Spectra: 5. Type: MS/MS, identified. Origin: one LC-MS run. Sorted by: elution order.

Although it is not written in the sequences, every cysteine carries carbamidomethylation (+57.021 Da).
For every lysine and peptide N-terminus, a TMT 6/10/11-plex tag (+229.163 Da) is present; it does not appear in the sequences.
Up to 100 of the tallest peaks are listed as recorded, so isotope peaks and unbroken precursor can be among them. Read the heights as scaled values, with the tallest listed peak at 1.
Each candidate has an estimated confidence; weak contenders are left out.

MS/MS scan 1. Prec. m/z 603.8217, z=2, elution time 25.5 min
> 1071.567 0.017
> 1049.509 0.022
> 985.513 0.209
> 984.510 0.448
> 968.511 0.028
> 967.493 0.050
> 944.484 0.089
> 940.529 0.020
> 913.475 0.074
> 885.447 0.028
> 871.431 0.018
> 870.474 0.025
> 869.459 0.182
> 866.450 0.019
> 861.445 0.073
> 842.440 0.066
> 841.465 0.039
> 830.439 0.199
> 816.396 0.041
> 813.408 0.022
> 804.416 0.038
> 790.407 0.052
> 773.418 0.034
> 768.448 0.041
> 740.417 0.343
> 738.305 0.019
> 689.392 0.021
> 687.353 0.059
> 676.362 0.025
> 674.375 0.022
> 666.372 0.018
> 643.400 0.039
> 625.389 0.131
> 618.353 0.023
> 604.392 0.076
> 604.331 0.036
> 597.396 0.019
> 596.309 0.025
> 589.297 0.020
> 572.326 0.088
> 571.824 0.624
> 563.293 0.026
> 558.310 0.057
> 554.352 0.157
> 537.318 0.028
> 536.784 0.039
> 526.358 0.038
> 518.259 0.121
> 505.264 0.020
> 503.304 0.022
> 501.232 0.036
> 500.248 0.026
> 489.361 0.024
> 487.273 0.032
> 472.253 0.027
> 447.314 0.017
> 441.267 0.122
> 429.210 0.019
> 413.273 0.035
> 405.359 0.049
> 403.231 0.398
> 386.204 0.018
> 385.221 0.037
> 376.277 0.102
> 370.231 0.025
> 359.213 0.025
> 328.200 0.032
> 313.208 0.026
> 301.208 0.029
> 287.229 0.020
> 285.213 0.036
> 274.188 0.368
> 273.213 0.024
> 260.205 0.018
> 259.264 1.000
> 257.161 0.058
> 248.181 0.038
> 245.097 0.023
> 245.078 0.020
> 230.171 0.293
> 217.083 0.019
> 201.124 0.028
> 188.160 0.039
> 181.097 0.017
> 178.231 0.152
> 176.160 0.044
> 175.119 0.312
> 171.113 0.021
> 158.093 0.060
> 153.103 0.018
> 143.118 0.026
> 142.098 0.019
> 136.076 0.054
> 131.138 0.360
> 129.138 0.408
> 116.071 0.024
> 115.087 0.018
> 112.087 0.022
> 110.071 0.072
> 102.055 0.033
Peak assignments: y1 175.119, y2 274.188, y3 403.231, y4 518.259, y5 589.297, y7 773.418, y8 830.439, b3 505.264, b4 618.353, b5 689.392, b6 804.416, y1-NH3 158.093, y2-NH3 257.161, y3-H2O 385.221, y3-NH3 386.204, y4-H2O 500.248, y4-NH3 501.232, y8-NH3 813.408, b2-CH4SO 370.231, b3-CH4SO 441.267, b4-CH4SO 554.352, b5-CH4SO 625.389, b6-CH4SO 740.417, b7-CH4SO 869.459, parent-CH4SO^2 571.824, imm E 102.055, imm R-NH3 112.087, cleaved tag 230.171, reporter 129.138, reporter 131.138, parent-CH4SO^2 M+1 572.326
Possible peptides:
1. M(+15.99)GALAN(+0.98)EVR (near certain, 99%)
Molecular formula: C47[13C]4H88N13[15N]O17S
Theoretical neutral mass: 1205.6277 Da
Intensity explained: 53%
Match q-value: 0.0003
Protein: Phenylalanine--tRNA ligase alpha subunit (pheS, P17921)
Location: 57-65
Organism: Bacillus subtilis
Residues the ladder does not order: none

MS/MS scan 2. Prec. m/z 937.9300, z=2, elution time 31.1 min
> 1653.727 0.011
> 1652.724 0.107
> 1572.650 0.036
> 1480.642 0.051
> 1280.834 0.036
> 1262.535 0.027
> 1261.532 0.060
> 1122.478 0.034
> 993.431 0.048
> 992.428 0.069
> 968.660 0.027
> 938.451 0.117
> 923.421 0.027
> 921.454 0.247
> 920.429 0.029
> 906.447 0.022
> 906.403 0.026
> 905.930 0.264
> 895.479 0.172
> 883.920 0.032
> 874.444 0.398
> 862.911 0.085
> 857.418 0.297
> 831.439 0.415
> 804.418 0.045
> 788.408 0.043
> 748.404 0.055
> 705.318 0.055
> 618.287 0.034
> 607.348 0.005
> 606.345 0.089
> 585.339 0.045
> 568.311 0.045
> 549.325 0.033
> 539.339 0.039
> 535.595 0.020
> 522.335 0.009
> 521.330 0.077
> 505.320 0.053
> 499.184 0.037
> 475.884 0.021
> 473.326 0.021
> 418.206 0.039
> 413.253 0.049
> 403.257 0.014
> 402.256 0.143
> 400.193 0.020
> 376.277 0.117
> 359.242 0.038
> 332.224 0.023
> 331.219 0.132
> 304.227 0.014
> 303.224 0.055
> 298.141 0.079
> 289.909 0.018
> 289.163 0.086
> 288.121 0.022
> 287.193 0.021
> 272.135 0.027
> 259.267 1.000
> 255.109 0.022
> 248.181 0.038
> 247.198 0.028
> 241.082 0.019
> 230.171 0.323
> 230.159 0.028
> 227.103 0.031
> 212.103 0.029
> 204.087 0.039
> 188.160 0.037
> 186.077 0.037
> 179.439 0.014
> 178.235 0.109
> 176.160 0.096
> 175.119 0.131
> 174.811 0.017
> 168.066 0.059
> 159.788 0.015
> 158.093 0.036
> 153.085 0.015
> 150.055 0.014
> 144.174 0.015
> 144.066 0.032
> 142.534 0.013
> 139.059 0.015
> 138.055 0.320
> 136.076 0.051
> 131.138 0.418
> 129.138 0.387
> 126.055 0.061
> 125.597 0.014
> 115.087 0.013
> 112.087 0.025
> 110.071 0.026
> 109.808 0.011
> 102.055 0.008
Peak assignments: y1 175.119, y2 289.163, y3 418.206, y5 618.287, y6 705.318, y9 992.428, b1 331.219, b2 402.256, b3 549.325, b4 606.345, y1-NH3 158.093, y2-NH3 272.135, y3-H2O 400.193, y12-CH4SO 1261.532, a1 303.224, a3 521.330, imm E 102.055, imm R-NH3 112.087, cleaved tag 230.171, reporter 129.138, reporter 131.138, a1 M+1 304.227, b1 M+1 332.224, b2 M+1 403.257, a3 M+1 522.335, b4 M+1 607.348, y9 M+1 993.431, y12-CH4SO M+1 1262.535
Possible peptides:
1. TAFGM(+15.99)ESAESAEENR via the M+1 peak (near certain, 99%)
Molecular formula: C73[13C]4H121N20[15N]O31S
Theoretical neutral mass: 1872.8363 Da
Intensity explained: 31%
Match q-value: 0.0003
Protein: Uncharacterized protein YpgR (ypgR, P54169)
Location: 81-95
Organism: Bacillus subtilis
Residues the ladder does not order: M5-E6, S7-E9, A11-E12

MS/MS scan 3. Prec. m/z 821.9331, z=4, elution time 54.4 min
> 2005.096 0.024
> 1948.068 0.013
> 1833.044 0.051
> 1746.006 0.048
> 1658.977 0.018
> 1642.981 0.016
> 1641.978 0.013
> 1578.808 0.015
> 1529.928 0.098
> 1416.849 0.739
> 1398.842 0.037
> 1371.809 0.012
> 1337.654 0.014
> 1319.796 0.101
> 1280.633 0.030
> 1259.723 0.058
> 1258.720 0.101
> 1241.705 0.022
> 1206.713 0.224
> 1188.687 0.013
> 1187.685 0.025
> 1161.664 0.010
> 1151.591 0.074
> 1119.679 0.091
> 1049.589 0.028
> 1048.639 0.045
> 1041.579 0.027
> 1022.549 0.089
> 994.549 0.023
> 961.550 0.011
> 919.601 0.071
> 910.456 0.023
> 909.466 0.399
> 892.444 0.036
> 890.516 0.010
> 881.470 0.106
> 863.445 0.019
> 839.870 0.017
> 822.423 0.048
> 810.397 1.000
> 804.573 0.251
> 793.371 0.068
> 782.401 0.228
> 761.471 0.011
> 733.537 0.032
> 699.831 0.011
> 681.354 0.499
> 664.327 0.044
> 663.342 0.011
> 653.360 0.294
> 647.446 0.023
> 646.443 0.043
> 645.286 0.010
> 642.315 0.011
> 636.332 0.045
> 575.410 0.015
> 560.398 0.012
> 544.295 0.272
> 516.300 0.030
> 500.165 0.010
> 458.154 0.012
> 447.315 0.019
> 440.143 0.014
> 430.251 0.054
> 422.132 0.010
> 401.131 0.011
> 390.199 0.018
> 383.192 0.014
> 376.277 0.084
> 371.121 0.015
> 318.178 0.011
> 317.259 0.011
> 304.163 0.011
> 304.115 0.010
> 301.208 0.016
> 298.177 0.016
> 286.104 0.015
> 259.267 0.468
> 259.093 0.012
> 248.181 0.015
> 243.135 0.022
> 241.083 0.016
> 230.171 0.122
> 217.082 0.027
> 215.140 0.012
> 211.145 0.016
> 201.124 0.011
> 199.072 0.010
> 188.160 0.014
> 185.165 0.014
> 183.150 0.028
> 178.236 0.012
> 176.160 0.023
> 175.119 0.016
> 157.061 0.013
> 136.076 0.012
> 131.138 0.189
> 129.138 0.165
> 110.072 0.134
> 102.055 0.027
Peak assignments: y1 376.277, y2 733.537, y3 804.573, y4 919.601, y5 1048.639, y6 1119.679, y7 1206.713, y8 1319.796, y9 1416.849, y10 1529.928, y11 1658.977, y12 1746.006, y13 1833.044, y14 1948.068, y15 2005.096, b1 301.208, b2 430.251, b3 544.295, b4 681.354, b5 810.397, b6 909.466, b7 1022.549, b8 1151.591, b9 1280.633, b10 1337.654, y9-H2O 1398.842, b4-H2O 663.342, b4-NH3 664.327, b5-NH3 793.371, b6-NH3 892.444, a3 516.300, a4 653.360, a5 782.401, a6 881.470, a7 994.549, int(LP-CO) 183.150, int(SE-H2O) 199.072, int(LS) 201.124, int(LP) 211.145, int(IE-CO) 215.140, int(SE) 217.082, int(EE-H2O) 241.083, int(IE) 243.135, int(EE) 259.093, int(SSE-H2O) 286.104, int(PLS) 298.177, int(SSE) 304.115, imm E 102.055, imm H 110.072, cleaved tag 230.171, reporter 129.138, reporter 131.138
Possible peptides:
1. AENHEVIEEGN(+0.98)SSELPLSAEDAKK (very likely, 85%)
Molecular formula: C132[13C]12H233N32[15N]3O51
Theoretical neutral mass: 3283.7028 Da
Intensity explained: 81%
Protein: Spore coat protein I (cotI, O34656)
Location: 6-29
Organism: Bacillus subtilis
Residues the ladder does not order: none

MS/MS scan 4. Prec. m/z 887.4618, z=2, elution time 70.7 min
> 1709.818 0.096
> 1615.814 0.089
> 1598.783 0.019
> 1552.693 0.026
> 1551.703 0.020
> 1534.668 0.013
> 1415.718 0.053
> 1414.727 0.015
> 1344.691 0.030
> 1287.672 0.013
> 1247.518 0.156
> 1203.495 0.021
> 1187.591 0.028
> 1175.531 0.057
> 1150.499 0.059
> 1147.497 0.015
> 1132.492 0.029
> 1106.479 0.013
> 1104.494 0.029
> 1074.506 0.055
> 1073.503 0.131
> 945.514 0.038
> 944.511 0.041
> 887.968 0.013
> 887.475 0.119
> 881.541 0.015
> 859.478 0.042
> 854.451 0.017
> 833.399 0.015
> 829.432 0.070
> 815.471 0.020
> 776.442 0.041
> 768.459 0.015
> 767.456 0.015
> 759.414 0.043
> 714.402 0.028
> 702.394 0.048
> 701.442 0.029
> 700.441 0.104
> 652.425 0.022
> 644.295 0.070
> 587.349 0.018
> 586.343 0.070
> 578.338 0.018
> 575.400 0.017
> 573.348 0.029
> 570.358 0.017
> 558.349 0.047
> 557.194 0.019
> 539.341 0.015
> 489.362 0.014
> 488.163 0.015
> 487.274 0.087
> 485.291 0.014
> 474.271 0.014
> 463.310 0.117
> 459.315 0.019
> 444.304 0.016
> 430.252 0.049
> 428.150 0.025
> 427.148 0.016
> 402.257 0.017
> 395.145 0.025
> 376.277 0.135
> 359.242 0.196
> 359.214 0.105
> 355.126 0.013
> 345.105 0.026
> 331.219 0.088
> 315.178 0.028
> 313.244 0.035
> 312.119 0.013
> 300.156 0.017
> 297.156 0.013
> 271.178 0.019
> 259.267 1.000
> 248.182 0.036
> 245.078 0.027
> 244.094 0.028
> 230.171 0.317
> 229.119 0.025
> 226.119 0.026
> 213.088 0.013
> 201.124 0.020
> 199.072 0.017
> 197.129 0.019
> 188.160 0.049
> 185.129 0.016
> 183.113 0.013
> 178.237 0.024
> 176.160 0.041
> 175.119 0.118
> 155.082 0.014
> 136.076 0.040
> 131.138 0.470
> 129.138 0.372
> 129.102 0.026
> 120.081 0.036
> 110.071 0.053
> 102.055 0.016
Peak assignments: y1 175.119, y3 359.242, y4 474.271, y6 700.441, y7 815.471, y8 944.511, y10 1187.591, y13 1414.727, b1 359.214, b2 430.252, b3 487.274, b4 586.343, b5 714.402, b6 829.432, b8 1073.503, y2-NH3 271.178, a1 331.219, a2 402.257, a4 558.349, int(LDA) 300.156, int(QDED) 488.163, imm E 102.055, cleaved tag 230.171, reporter 129.138, reporter 131.138, b4 M+1 587.349, y6 M+1 701.442, y8 M+1 945.514, b8 M+1 1074.506, y13 M+1 1415.718
Possible peptides:
1. EAGVQDEDILDAIR via the M+1 peak (near certain, 99%)
Molecular formula: C72[13C]4H126N19[15N]O28
Theoretical neutral mass: 1771.9155 Da
Intensity explained: 44%
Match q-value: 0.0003
Protein: Bis(5'-nucleosyl)-tetraphosphatase, symmetrical (yqeK, P54456)
Location: 94-107
Organism: Bacillus subtilis
Residues the ladder does not order: A12-I13

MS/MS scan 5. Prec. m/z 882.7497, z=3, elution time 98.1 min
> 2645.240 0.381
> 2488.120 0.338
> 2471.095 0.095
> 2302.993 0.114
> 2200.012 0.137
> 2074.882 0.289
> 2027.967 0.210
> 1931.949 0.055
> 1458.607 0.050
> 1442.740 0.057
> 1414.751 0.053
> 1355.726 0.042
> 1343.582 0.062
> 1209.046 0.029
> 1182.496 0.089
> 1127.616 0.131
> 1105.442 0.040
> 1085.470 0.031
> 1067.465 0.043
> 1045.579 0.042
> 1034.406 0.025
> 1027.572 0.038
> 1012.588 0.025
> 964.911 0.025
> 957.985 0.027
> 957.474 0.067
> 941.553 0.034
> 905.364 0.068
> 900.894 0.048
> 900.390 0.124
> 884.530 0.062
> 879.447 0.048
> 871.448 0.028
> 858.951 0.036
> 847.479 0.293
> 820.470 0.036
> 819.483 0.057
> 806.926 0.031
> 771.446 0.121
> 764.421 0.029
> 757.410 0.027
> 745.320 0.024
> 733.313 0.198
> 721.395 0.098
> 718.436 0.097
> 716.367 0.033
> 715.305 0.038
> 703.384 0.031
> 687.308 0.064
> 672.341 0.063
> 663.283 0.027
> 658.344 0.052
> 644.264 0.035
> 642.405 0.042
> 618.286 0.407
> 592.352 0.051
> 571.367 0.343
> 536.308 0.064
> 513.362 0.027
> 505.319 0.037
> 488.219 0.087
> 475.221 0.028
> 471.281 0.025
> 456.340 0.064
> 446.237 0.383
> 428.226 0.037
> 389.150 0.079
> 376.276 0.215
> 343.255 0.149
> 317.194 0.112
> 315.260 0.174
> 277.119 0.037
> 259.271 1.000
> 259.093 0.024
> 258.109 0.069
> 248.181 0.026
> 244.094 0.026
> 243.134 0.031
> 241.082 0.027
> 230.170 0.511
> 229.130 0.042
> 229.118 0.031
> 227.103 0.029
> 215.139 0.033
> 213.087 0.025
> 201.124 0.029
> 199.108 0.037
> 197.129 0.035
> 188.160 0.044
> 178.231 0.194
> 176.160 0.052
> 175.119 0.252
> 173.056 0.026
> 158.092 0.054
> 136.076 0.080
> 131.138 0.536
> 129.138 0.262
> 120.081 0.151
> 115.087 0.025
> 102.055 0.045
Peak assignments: y1 175.119, y3 317.194, y4 446.237, y6 618.286, y7 733.313, y9 905.364, y10 1034.406, y11 1105.442, y17^2 900.390, y18^2 964.911, b1 343.255, b2 456.340, b3 571.367, b4 718.436, b5 847.479, b7 1045.579, b10 1442.740, y1-NH3 158.092, y2-NH3 229.130, y4-H2O 428.226, y7-H2O 715.305, b7-H2O 1027.572, a1 315.260, a5 819.483, a10 1414.751, int(AEG) 258.109, int(FEPT) 475.221, imm E 102.055, imm F 120.081, cleaved tag 230.170, reporter 129.138, reporter 131.138, y17^2 M+1 900.894
Possible peptides:
1. ILDFEPTFEVVAEGDDGDEAAR with a sodium ion in place of a proton (+21.982 Da); the site is not settled (very likely, 90%)
Protein: Transcriptional regulatory protein DegU (degU, P13800)
Location: 22-43
Organism: Bacillus subtilis

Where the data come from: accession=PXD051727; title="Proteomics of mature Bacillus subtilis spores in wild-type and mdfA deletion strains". Organism of origin: Bacillus subtilis PY79. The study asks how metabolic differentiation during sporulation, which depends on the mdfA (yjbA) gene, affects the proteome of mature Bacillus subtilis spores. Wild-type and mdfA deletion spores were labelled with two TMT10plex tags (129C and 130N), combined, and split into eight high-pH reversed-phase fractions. Sample conditions: strain: PY79; material: mature spores; extract: high pH reversed-phase peptide fraction; fraction: 1. Proteins were subjected to digestion with trypsin. Data acquired on Orbitrap Fusion.